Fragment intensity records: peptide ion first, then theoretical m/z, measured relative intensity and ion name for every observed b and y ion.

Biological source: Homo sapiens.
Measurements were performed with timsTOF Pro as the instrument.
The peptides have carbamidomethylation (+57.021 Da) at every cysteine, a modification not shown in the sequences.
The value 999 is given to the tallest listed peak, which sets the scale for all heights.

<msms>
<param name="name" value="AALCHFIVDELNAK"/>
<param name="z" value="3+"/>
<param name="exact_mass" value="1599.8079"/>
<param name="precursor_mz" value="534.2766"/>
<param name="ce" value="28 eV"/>
<peak_mz>332.193 445.277 553.255 673.332 689.346 700.324 729.874 788.415 901.499 1048.567</peak_mz>
<relInt>726 963 345 999 654 91 881 917 736 527</relInt>
<ann>"y3" "y4" "b5" "y11 2+" "y6" "b6" "y12 2+" "y7" "y8" "y9"</ann>
</msms>

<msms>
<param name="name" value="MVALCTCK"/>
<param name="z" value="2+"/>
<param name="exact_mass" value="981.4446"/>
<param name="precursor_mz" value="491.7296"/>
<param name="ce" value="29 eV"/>
<peak_mz>231.116 408.191 568.222 681.306 752.343 851.411</peak_mz>
<relInt>367 470 574 709 999 361</relInt>
<ann>"b2" "y3" "y4" "y5" "y6" "y7"</ann>
</msms>

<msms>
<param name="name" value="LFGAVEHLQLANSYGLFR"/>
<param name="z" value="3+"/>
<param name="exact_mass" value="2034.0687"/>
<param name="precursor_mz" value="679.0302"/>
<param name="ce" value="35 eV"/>
<peak_mz>322.187 492.293 498.269 590.330 641.351 647.351 655.356 709.881 742.388 754.388 772.399 823.936 856.431 857.452 887.965 927.468 961.500 995.531 1040.552 1168.611 1179.652 1281.695 1418.754</peak_mz>
<relInt>700 467 736 700 60 389 473 550 526 574 323 287 819 592 999 550 598 215 539 383 425 419 377</relInt>
<ann>"y2" "y4" "b9 2+" "b11 2+" "y11 2+" "b12 2+" "y5" "y12 2+" "y6" "b7" "b14 2+" "y14 2+" "y7" "b16 2+" "y16 2+" "y8" "y17 2+" "b9" "y9" "y10" "b11" "y11" "y12"</ann>
</msms>

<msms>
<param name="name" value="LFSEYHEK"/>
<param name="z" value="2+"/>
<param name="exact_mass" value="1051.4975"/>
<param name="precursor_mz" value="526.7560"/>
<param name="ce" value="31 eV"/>
<peak_mz>413.214 576.278 705.320 777.357 792.352 939.421</peak_mz>
<relInt>573 662 283 135 999 674</relInt>
<ann>"y3" "y4" "y5" "b6" "y6" "y7"</ann>
</msms>

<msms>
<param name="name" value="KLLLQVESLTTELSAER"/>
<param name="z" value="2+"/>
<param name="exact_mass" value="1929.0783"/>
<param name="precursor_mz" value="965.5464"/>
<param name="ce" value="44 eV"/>
<peak_mz>304.162 355.270 375.199 462.231 468.354 575.315 596.413 695.481 704.357 805.405 824.524 906.453 911.556 1019.537 1024.640 1106.569 1125.688 1235.611 1334.680 1355.778 1462.738 1575.822 1688.906</peak_mz>
<relInt>297 457 385 341 309 297 305 999 285 770 197 429 160 401 233 582 389 369 156 241 229 205 144</relInt>
<ann>"y2" "b3" "y3" "y4" "b4" "y5" "b5" "b6" "y6" "y7" "b7" "y8" "b8" "y9" "b9" "y10" "b10" "y11" "y12" "b12" "y13" "y14" "y15"</ann>
</msms>

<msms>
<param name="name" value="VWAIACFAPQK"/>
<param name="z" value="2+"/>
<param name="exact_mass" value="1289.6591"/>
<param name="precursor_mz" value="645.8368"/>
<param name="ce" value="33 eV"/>
<peak_mz>286.155 357.192 372.224 443.261 701.344 750.360 821.397 934.482 1005.519 1191.598</peak_mz>
<relInt>396 251 999 574 589 251 241 285 574 772</relInt>
<ann>"b2" "b3" "y3" "y4" "b6" "y6" "y7" "y8" "y9" "y10"</ann>
</msms>

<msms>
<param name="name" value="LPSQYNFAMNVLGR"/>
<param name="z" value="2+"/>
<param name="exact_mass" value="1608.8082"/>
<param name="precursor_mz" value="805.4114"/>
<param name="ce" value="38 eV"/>
<peak_mz>345.224 426.235 558.336 589.298 689.376 703.341 760.413 850.409 907.482 921.446 1021.525 1184.588 1399.679</peak_mz>
<relInt>476 731 357 446 797 428 939 250 434 256 999 583 422</relInt>
<ann>"y3" "b4" "y5" "b5" "y6" "b6" "y7" "b7" "y8" "b8" "y9" "y10" "y12"</ann>
</msms>

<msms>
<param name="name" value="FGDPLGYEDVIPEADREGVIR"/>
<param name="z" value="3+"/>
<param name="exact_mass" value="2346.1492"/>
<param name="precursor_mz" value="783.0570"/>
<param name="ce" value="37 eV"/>
<peak_mz>320.124 365.222 387.271 417.177 458.254 530.261 571.302 587.282 627.844 677.378 734.891 750.346 799.413 879.388 880.944 909.455 915.501 965.997 994.415 1014.523 1093.484 1141.596</peak_mz>
<relInt>461 476 850 292 840 241 569 241 983 430 794 497 733 318 681 712 338 866 215 999 312 297</relInt>
<ann>"b3" "y6 2+" "y3" "b4" "y8 2+" "b5" "y10 2+" "b6" "y11 2+" "y12 2+" "y13 2+" "b7" "y14 2+" "b8" "y15 2+" "y16 2+" "y8" "y17 2+" "b9" "y18 2+" "b10" "y10"</ann>
</msms>

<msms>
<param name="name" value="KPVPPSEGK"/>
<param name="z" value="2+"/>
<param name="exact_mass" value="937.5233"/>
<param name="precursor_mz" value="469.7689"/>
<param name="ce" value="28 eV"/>
<peak_mz>325.223 333.177 420.209 422.276 517.262 614.314 713.383 735.404 792.425 810.436</peak_mz>
<relInt>430 162 342 265 242 999 221 183 178 245</relInt>
<ann>"b3" "y3" "y4" "b4" "y5" "y6" "y7" "b7" "b8" "y8"</ann>
</msms>

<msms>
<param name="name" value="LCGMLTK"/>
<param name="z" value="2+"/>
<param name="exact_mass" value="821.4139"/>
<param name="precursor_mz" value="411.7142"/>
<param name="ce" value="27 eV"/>
<peak_mz>248.160 274.122 331.143 361.245 462.184 492.285 549.307 575.268 676.316 709.337</peak_mz>
<relInt>712 169 233 455 296 199 999 71 138 983</relInt>
<ann>"y2" "b2" "b3" "y3" "b4" "y4" "y5" "b5" "b6" "y6"</ann>
</msms>

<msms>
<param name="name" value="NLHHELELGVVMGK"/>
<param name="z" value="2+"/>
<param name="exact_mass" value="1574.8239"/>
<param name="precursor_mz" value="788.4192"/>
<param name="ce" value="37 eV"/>
<peak_mz>335.175 365.193 434.243 502.252 590.333 631.295 703.417 744.379 832.460 873.421 986.505 1043.527 1074.586 1142.595 1211.645 1241.664</peak_mz>
<relInt>397 999 598 351 276 196 261 482 387 462 246 196 141 336 246 216</relInt>
<ann>"y3" "b3" "y4" "b4" "y6" "b5" "y7" "b6" "y8" "b7" "b8" "b9" "y10" "b10" "y11" "b11"</ann>
</msms>